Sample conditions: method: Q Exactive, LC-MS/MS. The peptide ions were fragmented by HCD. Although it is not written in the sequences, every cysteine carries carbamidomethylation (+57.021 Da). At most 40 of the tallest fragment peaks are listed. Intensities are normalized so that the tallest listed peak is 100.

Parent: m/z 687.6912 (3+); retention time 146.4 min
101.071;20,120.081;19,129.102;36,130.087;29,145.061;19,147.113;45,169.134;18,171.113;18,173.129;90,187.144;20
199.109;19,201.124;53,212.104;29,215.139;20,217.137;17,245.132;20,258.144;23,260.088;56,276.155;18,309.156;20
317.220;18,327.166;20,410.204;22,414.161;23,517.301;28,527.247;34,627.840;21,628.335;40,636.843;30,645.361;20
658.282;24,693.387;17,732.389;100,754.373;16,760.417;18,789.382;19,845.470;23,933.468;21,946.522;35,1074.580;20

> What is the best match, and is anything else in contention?
SGDATLMLPTQTISQGAIEK [confident, 99%]

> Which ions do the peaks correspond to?
- 147.113: y1
- 276.155: y2
- 517.301: y5
- 645.361: y6
- 732.389: y7
- 845.470: y8
- 946.522: y9
- 1074.580: y10
- 636.843: y12^2
- 693.387: y13^2
- 145.061: b2
- 260.088: b3
- 789.382: b8
- 129.102: y1-18
- 130.087: y1-17
- 258.144: y2-18
- 628.335: y6-17
- 627.840: y12-18^2
- 414.161: b5-18
- 527.247: b6-18
- 658.282: b7-18
- 171.113: internal-PT-28
- 173.129: internal-IS-28
- 187.144: internal-TL-28
- 199.109: internal-PT
- 201.124: internal-IS
- 215.139: internal-TL
- 217.137: internal-LM-28
- 245.132: internal-LM
- 309.156: internal-PTQ-18
- 327.166: internal-PTQ
- 101.071: imm Q

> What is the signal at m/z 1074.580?
m/z 1074.580: y10, the last 10 residues (QTISQGAIEK), charge 1+.

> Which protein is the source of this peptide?
Carbamoyl-phosphate synthase [ammonia], mitochondrial (CPS1, P31327), residues 1203 to 1222.

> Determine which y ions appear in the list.
y1, y2, y5, y6, y7, y8, y9, y10, y12 and y13.